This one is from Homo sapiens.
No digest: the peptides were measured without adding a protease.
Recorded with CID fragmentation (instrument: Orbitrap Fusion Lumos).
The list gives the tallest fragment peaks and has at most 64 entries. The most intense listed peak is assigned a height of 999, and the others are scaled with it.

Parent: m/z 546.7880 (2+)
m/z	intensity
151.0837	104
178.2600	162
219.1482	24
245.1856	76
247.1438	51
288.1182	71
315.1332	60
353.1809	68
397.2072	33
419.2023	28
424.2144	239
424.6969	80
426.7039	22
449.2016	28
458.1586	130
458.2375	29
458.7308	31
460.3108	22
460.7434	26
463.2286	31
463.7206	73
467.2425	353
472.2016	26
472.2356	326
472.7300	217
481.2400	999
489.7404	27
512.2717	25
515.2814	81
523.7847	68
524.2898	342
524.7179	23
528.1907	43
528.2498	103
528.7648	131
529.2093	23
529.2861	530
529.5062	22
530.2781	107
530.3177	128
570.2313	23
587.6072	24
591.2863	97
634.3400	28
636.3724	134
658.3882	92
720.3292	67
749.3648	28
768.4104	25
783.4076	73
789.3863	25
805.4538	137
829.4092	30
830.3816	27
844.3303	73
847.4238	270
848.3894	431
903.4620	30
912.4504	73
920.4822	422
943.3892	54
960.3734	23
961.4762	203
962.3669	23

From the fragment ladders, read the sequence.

Neutral mass 1091.561 Da (precursor m/z 546.7880, 2+).

y series from the C-terminal end, starting value H2O + H+ (19.018):
y2 245.1856: +226.1678 = maybe L/I + L/I
y ion 658.3882: +413.2026 = an unassigned stretch
y ion 805.4538: +147.0656 = F
y ion 920.4822: +115.0284 = D
End of the y ladder to MH+: 172.09 = tentatively A + T, order unknown

In the b series, reading runs from the N-terminus and begins at a proton (1.007):
b ion 288.1182: +287.1109 = tentatively T + W, order unknown
b ion 591.2863: +303.1681 = tentatively F + R, order unknown
b ion 720.3292: +129.0429 = E
b ion 848.3894: +128.0602 = Q
b ion 961.4762: +113.0868 = L/I
Last b -> MH+ - H2O (whole peptide): 113.08 = L/I

From b 591.2863, y 658.3882 and the neutral mass: 156.10 = R

The steps fix <172.09>DFREQLL, where a mass stands for residues that they leave open. Leu and Ile weigh the same, so both are written L.

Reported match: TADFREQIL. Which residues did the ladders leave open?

172.09 Da is TA, whose residues add up to 172.085.
Total: 1091.561 Da calculated, 1091.561 Da from the precursor.

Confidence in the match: high
Fragment ions: 245.1856 -> y2+, 288.1182 -> b3+, 419.2023 -> internal DFR, 424.6969 -> b7++, 460.7434 -> y7++, 472.2356 -> b8-H2O++, 472.7300 -> b8-NH3++, 481.2400 -> b8++, 591.2863 -> b5+, 658.3882 -> y5+, 720.3292 -> b6+, 805.4538 -> y6+, 830.3816 -> b7-H2O+, 848.3894 -> b7+, 903.4620 -> y7-NH3+, 920.4822 -> y7+, 961.4762 -> b8+